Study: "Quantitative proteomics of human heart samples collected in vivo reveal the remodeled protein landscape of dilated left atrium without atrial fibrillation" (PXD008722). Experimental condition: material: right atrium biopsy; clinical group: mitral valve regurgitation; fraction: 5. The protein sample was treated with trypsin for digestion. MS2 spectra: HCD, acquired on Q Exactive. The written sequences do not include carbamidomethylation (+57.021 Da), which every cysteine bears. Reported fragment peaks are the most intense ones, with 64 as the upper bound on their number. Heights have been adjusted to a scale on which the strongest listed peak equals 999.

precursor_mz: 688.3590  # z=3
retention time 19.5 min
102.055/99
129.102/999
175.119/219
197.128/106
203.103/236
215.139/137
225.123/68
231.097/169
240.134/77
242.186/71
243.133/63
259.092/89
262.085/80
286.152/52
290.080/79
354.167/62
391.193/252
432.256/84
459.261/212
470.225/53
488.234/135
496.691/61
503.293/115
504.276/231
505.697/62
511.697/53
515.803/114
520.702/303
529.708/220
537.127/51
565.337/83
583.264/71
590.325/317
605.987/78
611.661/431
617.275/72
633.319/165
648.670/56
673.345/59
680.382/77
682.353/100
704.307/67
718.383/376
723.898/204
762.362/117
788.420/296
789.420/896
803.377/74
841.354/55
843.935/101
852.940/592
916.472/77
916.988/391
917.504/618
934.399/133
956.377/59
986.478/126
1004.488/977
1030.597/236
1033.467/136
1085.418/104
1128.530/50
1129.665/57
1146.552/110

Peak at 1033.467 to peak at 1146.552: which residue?
The peaks are 113.085 apart, matching leucine or isoleucine (L/I) with residue mass 113.084.

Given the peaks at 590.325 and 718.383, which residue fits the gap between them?
The difference is 128.058, which corresponds to glutamine (Q), residue mass 128.059.

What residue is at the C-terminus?
R (arginine).

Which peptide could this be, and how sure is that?
  TEKEESTEVLKAQSAGTVR: secure

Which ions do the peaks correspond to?
  175.119 y(1) +R
  432.256 y(4) +GTV
  503.293 y(5) +A
  590.325 y(6) +S
  718.383 y(7) +Q
  789.420 y(8) +A
  459.261 y(9)++ +K
  1030.597 y(10) +L
  515.803 y(10)++
  1129.665 y(11) +V
  565.337 y(11)++
  680.382 y(13)++ +TE
  723.898 y(14)++ +S
  788.420 y(15)++ +E
  852.940 y(16)++ +E
  916.988 y(17)++ +K
  611.661 y(17)+++
  231.097 b(2) +TE
  488.234 b(4) +KE
  617.275 b(5) +E
  704.307 b(6) +S
  934.399 b(8) +TE
  1033.467 b(9) +V
  1146.552 b(10) +L
  673.345 b(12)++ +KA
  843.935 y(16)-H2O++
  470.225 b(4)-H2O
  1128.530 b(10)-H2O
  203.103 a(2)
  682.353 prec-H2O+++
  242.186 internal LK
  259.092 internal EE
  102.055 imm(E)